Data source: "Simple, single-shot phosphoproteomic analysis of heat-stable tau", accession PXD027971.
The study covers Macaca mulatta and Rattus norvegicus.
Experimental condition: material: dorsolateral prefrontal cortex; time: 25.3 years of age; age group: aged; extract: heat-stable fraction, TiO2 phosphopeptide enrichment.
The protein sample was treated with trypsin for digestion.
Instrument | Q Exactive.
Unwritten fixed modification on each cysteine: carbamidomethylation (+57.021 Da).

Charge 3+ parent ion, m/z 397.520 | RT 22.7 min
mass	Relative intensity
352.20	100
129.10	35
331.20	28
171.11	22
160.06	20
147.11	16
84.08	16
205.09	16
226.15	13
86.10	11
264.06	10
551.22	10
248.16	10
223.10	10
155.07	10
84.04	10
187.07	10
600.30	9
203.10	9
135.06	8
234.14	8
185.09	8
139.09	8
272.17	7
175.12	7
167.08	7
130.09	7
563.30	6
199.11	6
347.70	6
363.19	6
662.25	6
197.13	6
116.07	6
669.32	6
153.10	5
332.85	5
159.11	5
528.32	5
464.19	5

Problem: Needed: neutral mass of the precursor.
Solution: (m/z − 1.00728) × 3 = 1189.538 Da.

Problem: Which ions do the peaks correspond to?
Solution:
y1 +K: 147.11
y2 +S: 234.14
y3 +P: 331.20
y6 +PGD: 600.30
b2 +TP: 199.11
y1-H2O: 129.10
y1-NH3: 130.09
y7-H3PO4: 669.32
a2: 171.11
int(PKS[+79.9663]PGD): 662.25
K-NH3 immonium: 84.08

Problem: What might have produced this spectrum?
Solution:
1. TPPKS[+79.9663]PGDPSK 95%

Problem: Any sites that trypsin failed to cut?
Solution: The missed-cleavage count is 1, with no cut after K4.

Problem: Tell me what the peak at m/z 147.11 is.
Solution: The identity of the m/z 147.11 peak is y1: the last residue (K), charge 1+.